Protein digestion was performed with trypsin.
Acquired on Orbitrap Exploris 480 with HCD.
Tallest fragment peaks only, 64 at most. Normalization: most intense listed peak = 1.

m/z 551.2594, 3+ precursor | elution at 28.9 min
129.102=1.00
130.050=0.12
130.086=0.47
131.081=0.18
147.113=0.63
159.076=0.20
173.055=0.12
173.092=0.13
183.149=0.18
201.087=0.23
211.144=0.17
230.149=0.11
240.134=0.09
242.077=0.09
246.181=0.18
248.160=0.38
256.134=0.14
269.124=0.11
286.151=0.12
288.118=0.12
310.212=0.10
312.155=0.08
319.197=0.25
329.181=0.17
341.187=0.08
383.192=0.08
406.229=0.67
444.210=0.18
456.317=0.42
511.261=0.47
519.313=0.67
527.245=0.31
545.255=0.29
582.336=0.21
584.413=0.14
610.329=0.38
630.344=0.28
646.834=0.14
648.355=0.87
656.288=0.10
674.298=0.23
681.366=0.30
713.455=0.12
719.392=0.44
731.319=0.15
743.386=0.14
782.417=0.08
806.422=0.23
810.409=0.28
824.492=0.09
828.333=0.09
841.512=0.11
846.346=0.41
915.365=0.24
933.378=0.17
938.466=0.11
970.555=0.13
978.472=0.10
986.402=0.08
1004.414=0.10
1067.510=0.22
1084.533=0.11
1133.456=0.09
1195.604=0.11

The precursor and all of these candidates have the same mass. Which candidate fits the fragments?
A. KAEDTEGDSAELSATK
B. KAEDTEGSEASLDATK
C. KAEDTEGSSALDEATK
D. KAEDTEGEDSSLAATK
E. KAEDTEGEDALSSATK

A
Matched ions (b and y): 18 for A, 9 for B, 9 for C, 9 for D and 10 for E.

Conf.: 99%
Explained peaks: y(1)-H2O+ = 129.10, y(1)-NH3+ = 130.09, internal SA-CO = 131.08, y(1)+ = 147.11, internal SA = 159.08, internal GD = 173.06, internal AT = 173.09, internal AE = 201.09, y(2)-H2O+ = 230.15, y(2)+ = 248.16, internal TEG = 288.12, b(3)-NH3+ = 312.16, y(3)+ = 319.20, b(3)+ = 329.18, y(4)+ = 406.23, b(4)+ = 444.21, y(5)+ = 519.31, b(5)-H2O+ = 527.25, b(5)+ = 545.26, y(6)-H2O+ = 630.34, y(6)+ = 648.36, b(6)-H2O+ = 656.29, b(6)+ = 674.30, y(7)+ = 719.39, b(7)+ = 731.32, y(8)+ = 806.42, b(8)-H2O+ = 828.33, b(8)+ = 846.35, b(9)-H2O+ = 915.37, b(9)+ = 933.38, y(10)+ = 978.47, b(10)-H2O+ = 986.40, b(10)+ = 1004.41, b(11)+ = 1133.46
Further peaks fit a co-eluting peptide: ERPQVAEQEKPIVK/3 at m/z 550.98, with y(2)+ = 246.18, b(2)+ = 286.15, y(4)+ = 456.32, b(4)+ = 511.26, y(5)+ = 584.41, b(5)+ = 610.33, b(6)+ = 681.37, y(6)+ = 713.46, b(7)+ = 810.41, y(7)+ = 841.51, b(8)+ = 938.47, y(8)+ = 970.56, b(9)+ = 1067.51, b(10)+ = 1195.60